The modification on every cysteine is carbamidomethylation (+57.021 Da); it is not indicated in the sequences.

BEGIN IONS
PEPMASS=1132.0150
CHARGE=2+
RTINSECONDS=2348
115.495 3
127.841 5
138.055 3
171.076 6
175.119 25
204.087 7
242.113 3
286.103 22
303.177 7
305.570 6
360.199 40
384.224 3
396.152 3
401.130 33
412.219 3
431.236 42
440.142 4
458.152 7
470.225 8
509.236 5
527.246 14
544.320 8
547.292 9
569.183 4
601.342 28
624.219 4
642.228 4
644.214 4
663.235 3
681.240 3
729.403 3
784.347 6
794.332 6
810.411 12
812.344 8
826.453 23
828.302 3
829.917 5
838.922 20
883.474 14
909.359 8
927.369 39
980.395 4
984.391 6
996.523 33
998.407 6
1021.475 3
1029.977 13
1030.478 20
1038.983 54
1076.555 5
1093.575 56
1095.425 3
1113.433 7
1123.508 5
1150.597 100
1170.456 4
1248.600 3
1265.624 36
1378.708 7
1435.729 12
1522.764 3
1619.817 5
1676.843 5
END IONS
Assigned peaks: [(175.119, "y1"), (303.177, "y2"), (360.199, "y3"), (431.236, "y4"), (544.320, "y5"), (601.342, "y6"), (729.403, "y7"), (826.453, "y8"), (883.474, "y9"), (996.523, "y10"), (1093.575, "y11"), (1150.597, "y12"), (1265.624, "y13"), (1378.708, "y14"), (1435.729, "y15"), (1522.764, "y16"), (1619.817, "y17"), (810.411, "y17²⁺"), (1676.843, "y18"), (838.922, "y18²⁺"), (1038.983, "y22²⁺"), (644.214, "b7"), (828.302, "b9"), (998.407, "b11"), (1113.433, "b12"), (1170.456, "b13"), (1076.555, "y11-NH3"), (1248.600, "y13-NH3"), (829.917, "y18-H2O²⁺"), (1029.977, "y22-H2O²⁺"), (1030.478, "y22-NH3²⁺"), (569.183, "b6-H2O"), (980.395, "b11-H2O"), (1095.425, "b12-H2O"), (1123.508, "precursor-NH3²⁺"), (171.076, "internal-P[Oxidation]G"), (242.113, "internal-GPS"), (286.103, "internal-P[Oxidation]GD"), (401.130, "internal-P[Oxidation]GDD"), (458.152, "internal-P[Oxidation]GDDG"), (470.225, "internal-PSGLD"), (527.246, "internal-PSGLDG")]
Best match: GEP[Oxidation]GDDGPSGLDGPP[Oxidation]GPQGLAGQR, 70%
Precursor neutral mass: 2262.015 Da

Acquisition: The biological material was derived from Mus musculus. Bone/cartilage: DTT/IAA, 4 M GuHCl, trypsin; plasma and cryomilled skin: urea/SDS extraction, methanol/chloroform precipitation, trypsin; C18 SPE. Nano-LC (50 cm EASY-Spray, 60 min gradient) on Orbitrap Fusion Lumos or Q Exactive HF. The sample: treatment: pulsed SILAC heavy lysine diet. Proteolytic enzyme: trypsin. The spectra were recorded with HCD fragmentation.